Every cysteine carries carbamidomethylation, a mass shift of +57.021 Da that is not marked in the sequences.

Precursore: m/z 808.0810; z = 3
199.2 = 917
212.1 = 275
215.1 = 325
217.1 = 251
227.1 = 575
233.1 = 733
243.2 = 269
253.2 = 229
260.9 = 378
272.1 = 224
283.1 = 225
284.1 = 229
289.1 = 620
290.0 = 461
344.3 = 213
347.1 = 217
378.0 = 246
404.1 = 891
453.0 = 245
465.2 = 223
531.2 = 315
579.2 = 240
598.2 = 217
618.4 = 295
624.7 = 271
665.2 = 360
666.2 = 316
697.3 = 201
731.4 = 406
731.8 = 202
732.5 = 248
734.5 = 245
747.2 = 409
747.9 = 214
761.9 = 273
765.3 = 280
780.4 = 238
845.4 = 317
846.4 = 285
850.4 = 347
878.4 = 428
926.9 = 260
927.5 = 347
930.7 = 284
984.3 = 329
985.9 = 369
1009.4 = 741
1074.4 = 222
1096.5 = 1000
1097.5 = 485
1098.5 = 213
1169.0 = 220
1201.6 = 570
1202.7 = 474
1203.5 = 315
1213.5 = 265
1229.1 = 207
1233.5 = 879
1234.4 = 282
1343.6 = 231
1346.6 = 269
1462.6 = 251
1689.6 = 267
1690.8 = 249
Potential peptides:
1. LIFPYVDLDLHSYDLSIENR [near certain, 99%]
Modifications: none
Chemical formula: C112H168N26O34
Theoretical neutral mass: 2421.2216 Da
Precursor error: -0.2 ppm
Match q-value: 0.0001
Observed mass: 2421.221 Da
Stretches of unproven order: F3-V6, D7-L8, Y13-D14, I17-E18, N19-R20
Fragment ions:
- 199.2: a2
- 227.1: b2
- 272.1: y2-NH3
- 289.1: y2
- 531.2: y4
- 618.4: y5
- 731.4: y6
- 731.8: y12++
- 845.4: y14++
- 1009.4: y8
- 1096.5: y9
- 1097.5: y9 M+1
- 1233.5: y10
- 1234.4: y10 M+1
- 1346.6: y11
- 1689.6: y14
- 1690.8: y14 M+1

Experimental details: Proteins were proteolysed with trypsin. The technique used to fragment the peptides was HCD. MS2 resolution: low (0.5 m/z tolerance).